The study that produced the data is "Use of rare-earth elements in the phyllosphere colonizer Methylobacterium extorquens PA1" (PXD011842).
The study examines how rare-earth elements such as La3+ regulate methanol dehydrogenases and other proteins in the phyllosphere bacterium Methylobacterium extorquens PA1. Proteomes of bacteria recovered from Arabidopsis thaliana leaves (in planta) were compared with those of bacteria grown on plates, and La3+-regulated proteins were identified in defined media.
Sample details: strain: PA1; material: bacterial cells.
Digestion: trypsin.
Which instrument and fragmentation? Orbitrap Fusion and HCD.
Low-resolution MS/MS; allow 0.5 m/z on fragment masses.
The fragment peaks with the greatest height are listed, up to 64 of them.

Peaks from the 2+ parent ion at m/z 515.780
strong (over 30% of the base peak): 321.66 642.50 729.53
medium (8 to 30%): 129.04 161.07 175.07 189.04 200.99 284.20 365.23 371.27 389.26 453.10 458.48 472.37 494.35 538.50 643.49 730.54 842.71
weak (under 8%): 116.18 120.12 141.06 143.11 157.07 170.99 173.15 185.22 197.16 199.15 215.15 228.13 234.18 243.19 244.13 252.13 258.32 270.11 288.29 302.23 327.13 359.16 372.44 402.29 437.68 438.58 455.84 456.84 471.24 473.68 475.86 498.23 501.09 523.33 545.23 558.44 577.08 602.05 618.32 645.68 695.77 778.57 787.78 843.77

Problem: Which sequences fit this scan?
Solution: TSLSPADALR
Estimated confidence: confident
Runners-up: none found

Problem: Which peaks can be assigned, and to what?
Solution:
161.07,a2
175.07,y1
189.04,b2
284.20,b3-H2O
288.29,y2
302.23,b3
321.66,y6++
359.16,y3
365.23,y7++
371.27,b4-H2O
372.44,b4-H2O 13C
389.26,b4
545.23,y5
642.50,y6
643.49,y6 13C
729.53,y7
730.54,y7 13C
842.71,y8
843.77,y8 13C

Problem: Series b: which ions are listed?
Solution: b2, b3 and b4.